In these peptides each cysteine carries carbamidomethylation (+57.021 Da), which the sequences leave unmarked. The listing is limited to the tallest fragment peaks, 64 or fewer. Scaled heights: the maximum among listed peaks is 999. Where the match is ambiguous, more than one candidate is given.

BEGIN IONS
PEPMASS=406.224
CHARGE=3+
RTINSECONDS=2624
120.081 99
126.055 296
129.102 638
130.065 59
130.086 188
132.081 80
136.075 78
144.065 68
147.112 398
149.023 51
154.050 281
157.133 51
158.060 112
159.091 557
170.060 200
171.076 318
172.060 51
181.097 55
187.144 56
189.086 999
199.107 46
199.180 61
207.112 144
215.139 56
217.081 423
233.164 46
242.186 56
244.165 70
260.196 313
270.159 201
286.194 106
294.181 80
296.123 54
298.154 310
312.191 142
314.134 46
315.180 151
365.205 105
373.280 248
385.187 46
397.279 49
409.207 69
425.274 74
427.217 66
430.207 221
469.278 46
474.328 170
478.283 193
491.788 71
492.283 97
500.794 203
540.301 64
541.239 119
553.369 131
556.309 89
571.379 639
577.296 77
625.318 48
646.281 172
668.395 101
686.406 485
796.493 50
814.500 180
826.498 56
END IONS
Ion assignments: [(147.112, "y1 +K"), (260.196, "y2 +L"), (373.280, "y3 +L"), (187.144, "y3++"), (474.328, "y4 +T"), (571.379, "y5 +P"), (286.194, "y5++"), (686.406, "y6 +D"), (814.500, "y7 +K"), (500.794, "y8++ +W"), (217.081, "b2 +SE"), (646.281, "b5 +WKD"), (129.102, "y1-H2O"), (130.086, "y1-NH3"), (242.186, "y2-H2O"), (553.369, "y5-H2O"), (668.395, "y6-H2O"), (796.493, "y7-H2O"), (491.788, "y8-H2O++"), (492.283, "y8-NH3++"), (556.309, "y9-H2O++"), (189.086, "a2"), (181.097, "int PT-H2O"), (199.107, "int PT"), (215.139, "int TL"), (294.181, "int PTL-H2O"), (296.123, "int DPT-H2O"), (312.191, "int PTL"), (314.134, "int DPT"), (315.180, "int WK"), (425.274, "int PTLL"), (427.217, "int DPTL"), (430.207, "int WKD"), (159.091, "imm(W)")]
Potential peptides:
#1 SEWKDPTLLK	0.99
Share of listed intensity explained: 68%
Backbone bonds with an ion: 8 of 9
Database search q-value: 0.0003
Source protein: Ty3 transposon capsid-like protein domain-containing protein (CAALFM_C100270WA, A0A1D8PC75)
Position in protein: 160-169
Observed mass: 1215.650 Da

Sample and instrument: The sample originates from Candida albicans. Sample conditions: strain: SC5314; material: biofilm-derived extracellular vesicles; medium: RPMI 1640 with HEPES; time: 48 h biofilm growth. For digestion, trypsin was used. Instrument used: Q Exactive HF.